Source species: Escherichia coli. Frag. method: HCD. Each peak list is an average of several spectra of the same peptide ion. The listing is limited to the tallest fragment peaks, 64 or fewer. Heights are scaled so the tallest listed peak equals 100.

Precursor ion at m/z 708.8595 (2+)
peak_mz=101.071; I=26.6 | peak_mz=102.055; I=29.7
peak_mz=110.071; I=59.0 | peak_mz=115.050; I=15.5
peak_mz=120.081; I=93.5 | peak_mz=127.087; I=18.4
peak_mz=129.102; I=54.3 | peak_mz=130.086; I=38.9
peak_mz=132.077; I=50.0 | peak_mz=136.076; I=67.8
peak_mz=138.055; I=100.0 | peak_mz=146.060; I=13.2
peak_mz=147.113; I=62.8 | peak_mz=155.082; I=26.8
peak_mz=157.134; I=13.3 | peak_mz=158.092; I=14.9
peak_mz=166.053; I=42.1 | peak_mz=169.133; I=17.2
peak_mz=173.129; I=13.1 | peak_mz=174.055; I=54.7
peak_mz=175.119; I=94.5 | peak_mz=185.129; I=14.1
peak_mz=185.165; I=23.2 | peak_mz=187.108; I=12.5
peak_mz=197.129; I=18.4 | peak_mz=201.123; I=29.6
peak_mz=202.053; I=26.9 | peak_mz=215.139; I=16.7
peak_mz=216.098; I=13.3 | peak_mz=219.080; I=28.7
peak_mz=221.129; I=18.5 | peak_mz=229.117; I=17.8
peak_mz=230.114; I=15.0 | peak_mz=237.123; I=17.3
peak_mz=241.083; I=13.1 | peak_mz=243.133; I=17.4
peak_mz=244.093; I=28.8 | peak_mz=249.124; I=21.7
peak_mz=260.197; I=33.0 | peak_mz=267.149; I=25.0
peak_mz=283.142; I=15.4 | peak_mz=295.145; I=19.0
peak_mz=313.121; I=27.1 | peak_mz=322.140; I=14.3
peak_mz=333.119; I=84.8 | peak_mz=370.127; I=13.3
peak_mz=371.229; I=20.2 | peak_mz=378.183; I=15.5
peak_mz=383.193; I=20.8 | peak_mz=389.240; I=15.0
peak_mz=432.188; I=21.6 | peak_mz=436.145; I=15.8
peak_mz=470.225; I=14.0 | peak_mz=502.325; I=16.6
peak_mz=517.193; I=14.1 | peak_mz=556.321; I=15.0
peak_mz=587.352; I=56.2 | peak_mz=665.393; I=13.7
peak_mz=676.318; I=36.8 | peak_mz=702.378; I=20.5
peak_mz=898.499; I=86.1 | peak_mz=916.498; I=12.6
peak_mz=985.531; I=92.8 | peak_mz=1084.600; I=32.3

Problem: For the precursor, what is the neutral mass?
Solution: Take the m/z, subtract 1.00728, multiply what remains by 2, and you get 1415.704 Da.

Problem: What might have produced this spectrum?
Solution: NW[+31.9898]VSPVDAIVER
Estimated confidence: 0.99

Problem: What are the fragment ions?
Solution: {"102.055": "immonium E", "158.092": "y1-NH3", "175.119": "y1", "333.119": "b2", "383.193": "int PVDA", "432.188": "b3", "587.352": "y5", "702.378": "y6", "898.499": "y8", "985.531": "y9", "1084.600": "y10"}

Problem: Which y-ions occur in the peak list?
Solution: y1, y5, y6, y8, y9 and y10.

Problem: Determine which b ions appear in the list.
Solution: b2 and b3.

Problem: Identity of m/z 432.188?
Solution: Ion: b3. m/z: 432.188. Corresponds to the first 3 residues (NWV), charge 1+.